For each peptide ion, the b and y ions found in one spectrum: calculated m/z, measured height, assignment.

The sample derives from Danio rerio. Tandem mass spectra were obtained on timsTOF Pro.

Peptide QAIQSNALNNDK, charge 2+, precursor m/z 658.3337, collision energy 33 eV
262.140	100	y2
313.187	40	b3
376.183	29	y3
441.246	15	b4
490.226	48	y4
528.278	9	b5
603.310	46	y5
642.321	35	b6
674.347	26	y6
713.358	34	b7
788.390	26	y7
875.422	49	y8
1003.480	72	y9
1116.564	16	y10
1169.555	15	b11
1187.601	9	y11

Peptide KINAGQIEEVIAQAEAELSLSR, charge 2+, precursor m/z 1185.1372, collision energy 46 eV
427.266	45	b4
462.267	88	y4
575.351	28	y5
612.346	13	b6
704.394	37	y6
725.430	60	b7
775.431	100	y7
854.473	33	b8
1082.584	11	b10
1174.606	22	y11

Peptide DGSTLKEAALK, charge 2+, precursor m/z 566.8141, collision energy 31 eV
260.088	52	b3
331.234	11	y3
361.135	11	b4
402.271	100	y4
474.219	28	b5
531.314	58	y5
602.314	14	b6
659.409	81	y6
731.357	77	b7
772.493	56	y7
802.394	27	b8
873.431	63	b9
873.540	11	y8
960.572	13	y9
986.515	28	b10

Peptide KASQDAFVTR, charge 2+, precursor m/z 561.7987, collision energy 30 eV
276.167	91	y2
287.171	18	b3
375.235	43	y3
415.230	7	b4
522.303	78	y4
530.257	37	b5
593.341	94	y5
601.294	17	b6
708.367	61	y6
748.362	7	b7
836.426	64	y7
847.431	31	b8
923.458	100	y8
948.479	25	b9
994.495	84	y9

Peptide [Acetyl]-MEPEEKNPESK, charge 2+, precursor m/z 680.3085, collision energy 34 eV
234.145	59	y2
303.101	72	b2
363.187	62	y3
400.154	83	b3
460.240	100	y4
529.196	61	b4
574.283	95	y5
658.239	39	b5
702.378	77	y6
831.421	38	y7
900.377	56	b7
960.463	59	y8
997.430	14	b8
1057.516	98	y9
1126.472	33	b9
1186.559	14	y10

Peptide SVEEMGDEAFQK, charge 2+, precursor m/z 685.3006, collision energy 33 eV
275.171	89	y2
316.150	100	b3
422.240	57	y3
445.193	51	b4
493.277	47	y4
576.233	29	b5
622.320	15	y5
737.346	63	y6
794.368	12	y7
925.408	33	y8
1054.451	25	y9
1183.494	12	y10

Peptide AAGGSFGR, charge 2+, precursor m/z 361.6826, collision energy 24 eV
232.140	87	y2
379.209	72	y3
466.241	100	y4
523.262	12	y5
580.284	32	y6
651.321	25	y7